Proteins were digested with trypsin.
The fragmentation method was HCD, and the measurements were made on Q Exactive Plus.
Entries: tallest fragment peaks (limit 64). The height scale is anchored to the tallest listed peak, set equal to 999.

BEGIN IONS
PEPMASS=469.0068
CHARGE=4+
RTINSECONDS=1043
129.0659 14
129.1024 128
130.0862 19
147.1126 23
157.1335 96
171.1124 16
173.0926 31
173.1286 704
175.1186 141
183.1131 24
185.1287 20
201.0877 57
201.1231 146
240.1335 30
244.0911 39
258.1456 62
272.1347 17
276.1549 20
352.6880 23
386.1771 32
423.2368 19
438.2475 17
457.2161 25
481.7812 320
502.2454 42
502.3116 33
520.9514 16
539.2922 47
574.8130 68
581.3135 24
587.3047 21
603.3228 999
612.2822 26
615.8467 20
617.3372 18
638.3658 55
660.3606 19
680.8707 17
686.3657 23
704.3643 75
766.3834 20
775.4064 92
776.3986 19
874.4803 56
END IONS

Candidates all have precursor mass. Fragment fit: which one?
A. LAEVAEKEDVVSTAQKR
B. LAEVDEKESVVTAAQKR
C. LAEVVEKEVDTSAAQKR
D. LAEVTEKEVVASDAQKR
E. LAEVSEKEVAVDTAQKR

The answer is D. b and y ions with a match: 5 for A, 5 for B, 5 for C, 11 for D and 6 for E.

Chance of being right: 0.99
Peaks accounted for: y1 = 175.1186 | a2 = 157.1335 | y7 = 775.4064 | y6 = 704.3643 | y8 = 874.4803 | y4 = 502.3116 | y6 2+ = 352.6880 | b13 2+ = 686.3657 | y16 3+ = 587.3047 | b2 = 185.1287 | y11 2+ = 615.8467 | y5 = 617.3372